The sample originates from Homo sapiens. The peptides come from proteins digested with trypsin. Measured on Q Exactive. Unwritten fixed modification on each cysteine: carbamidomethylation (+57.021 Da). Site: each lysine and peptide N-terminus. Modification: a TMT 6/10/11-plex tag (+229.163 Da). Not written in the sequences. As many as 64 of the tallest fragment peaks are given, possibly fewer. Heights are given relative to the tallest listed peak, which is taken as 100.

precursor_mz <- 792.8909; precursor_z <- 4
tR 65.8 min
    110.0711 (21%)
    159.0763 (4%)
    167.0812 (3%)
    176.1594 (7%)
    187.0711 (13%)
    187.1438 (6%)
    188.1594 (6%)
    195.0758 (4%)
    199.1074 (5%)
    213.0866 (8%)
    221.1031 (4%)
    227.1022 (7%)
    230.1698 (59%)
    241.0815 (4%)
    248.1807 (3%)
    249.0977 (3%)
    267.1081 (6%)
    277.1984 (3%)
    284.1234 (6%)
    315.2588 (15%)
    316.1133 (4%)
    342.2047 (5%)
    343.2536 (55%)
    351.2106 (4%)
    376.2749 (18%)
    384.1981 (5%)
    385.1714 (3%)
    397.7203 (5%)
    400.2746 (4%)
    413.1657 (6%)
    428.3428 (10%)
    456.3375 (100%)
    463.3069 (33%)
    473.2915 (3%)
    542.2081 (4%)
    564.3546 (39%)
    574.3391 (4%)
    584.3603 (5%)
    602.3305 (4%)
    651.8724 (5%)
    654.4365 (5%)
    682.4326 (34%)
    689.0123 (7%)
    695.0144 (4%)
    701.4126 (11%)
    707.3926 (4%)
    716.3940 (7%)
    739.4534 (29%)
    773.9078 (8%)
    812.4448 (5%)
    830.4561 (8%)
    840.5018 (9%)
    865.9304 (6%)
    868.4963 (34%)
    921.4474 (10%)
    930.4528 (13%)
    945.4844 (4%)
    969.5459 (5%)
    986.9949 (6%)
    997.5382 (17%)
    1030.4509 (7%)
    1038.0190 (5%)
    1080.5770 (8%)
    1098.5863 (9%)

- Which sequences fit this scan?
  LLPEGEETLES[Phospho]DDEKDEHTSK (confidence 0.99)

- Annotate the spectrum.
  y(1) = 376.2749, y(2) = 463.3069, y(3) = 564.3546, y(4) = 701.4126, y(4)(2+) = 351.2106, y(5) = 830.4561, y(6) = 945.4844, y(7)(2+) = 651.8724, y(8)(2+) = 716.3940, y(9)(2+) = 773.9078, b(1) = 343.2536, b(2) = 456.3375, b(4) = 682.4326, b(5) = 739.4534, b(6) = 868.4963, b(7) = 997.5382, b(8) = 1098.5863, y(4)-H2O(2+) = 342.2047, y(5)-H2O = 812.4448, y(8)-H2O(2+) = 707.3926, y(11)-H3PO4(2+) = 865.9304, y(12)-H3PO4(2+) = 930.4528, y(13)-H3PO4(2+) = 986.9949, b(8)-H2O = 1080.5770, a(1) = 315.2588, a(2) = 428.3428, a(4) = 654.4365, a(6) = 840.5018, a(7) = 969.5459, internal-EG-CO = 159.0763, internal-EG = 187.0711, internal-PE-CO = 199.1074, internal-PE = 227.1022, internal-EH-H2O = 249.0977, internal-EH = 267.1081, internal-PEG = 284.1234, internal-EGE = 316.1133, internal-PEGE = 413.1657, internal-KD = 473.2915, internal-PEGEE = 542.2081, internal-DEK = 602.3305, imm. H = 110.0711, tag ion = 230.1698

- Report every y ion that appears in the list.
  y1, y2, y3, y4, y5, y6, y7, y8 and y9.

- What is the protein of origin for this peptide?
  UPF0690 protein C1orf52 (C1orf52, Q8N6N3), residues 148 to 168.

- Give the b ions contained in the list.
  b1, b2, b4, b5, b6, b7 and b8.